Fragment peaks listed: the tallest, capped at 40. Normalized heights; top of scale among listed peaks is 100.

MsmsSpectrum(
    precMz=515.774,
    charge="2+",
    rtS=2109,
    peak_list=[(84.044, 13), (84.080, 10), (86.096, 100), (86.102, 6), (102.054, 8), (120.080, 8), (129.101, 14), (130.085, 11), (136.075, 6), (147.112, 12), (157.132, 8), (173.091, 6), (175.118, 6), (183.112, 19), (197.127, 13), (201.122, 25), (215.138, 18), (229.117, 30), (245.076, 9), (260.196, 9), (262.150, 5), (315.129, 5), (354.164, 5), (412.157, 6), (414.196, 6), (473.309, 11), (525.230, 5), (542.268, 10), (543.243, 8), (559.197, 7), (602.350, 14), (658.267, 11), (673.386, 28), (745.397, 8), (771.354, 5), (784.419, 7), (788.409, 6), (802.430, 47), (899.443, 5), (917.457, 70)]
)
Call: IDEAENVLK, probability 99%
Modified residues: none; Chemical formula: C44H75N11O17; Monoisotopic mass: 1029.5342 Da; Explained intensity: 73%; Observed mass: 1029.533 Da; Order taken from the database: N6-V7
Peak annotations:
* 84.044 = E-H2O immonium
* 84.080 = K-NH3 immonium
* 86.096 = L/I immonium
* 102.054 = E immonium
* 129.101 = y1-H2O
* 130.085 = y1-NH3
* 147.112 = y1
* 201.122 = a2
* 229.117 = b2
* 245.076 = int DE
* 260.196 = y2
* 315.129 = int AEN
* 414.196 = int AENV
* 473.309 = y4
* 602.350 = y5
* 673.386 = y6
* 771.354 = b7
* 784.419 = y7-H2O
* 802.430 = y7
* 899.443 = y8-H2O
* 917.457 = y8

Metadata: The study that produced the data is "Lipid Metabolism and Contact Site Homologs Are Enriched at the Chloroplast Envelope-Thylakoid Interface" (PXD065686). organism=Lathyrus oleraceus. The proteins had been digested by trypsin. Spectra were acquired on Orbitrap Eclipse.